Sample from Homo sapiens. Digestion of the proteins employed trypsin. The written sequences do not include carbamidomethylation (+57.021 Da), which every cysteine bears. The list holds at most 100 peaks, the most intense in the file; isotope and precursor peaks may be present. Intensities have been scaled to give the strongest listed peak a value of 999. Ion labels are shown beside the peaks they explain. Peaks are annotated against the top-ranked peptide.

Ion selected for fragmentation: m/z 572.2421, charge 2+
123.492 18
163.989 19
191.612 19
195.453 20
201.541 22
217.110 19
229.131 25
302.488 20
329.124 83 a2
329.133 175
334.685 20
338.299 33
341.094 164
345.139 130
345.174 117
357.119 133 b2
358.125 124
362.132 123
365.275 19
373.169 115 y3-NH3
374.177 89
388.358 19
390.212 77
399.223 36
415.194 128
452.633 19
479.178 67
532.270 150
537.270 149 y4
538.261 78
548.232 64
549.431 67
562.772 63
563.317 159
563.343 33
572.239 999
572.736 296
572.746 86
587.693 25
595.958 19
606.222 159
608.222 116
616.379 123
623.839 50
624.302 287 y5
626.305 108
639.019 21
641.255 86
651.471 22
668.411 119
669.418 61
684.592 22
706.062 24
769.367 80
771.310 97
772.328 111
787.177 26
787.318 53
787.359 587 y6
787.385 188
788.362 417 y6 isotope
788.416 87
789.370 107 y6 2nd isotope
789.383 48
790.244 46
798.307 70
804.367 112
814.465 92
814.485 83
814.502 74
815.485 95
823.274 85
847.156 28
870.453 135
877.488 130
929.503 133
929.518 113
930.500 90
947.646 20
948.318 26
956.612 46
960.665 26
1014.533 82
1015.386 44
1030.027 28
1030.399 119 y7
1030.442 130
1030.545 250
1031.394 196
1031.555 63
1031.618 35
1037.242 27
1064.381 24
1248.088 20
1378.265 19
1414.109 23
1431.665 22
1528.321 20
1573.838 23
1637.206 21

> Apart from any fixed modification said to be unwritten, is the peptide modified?
Yes, namely phosphorylation on Y2.

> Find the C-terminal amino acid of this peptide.
Lysine (K)

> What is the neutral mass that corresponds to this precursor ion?
1142.470 Da = 2 × (m/z − 1.00728).

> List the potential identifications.
LY[+79.9663]YSFQDK
Assignment confidence: high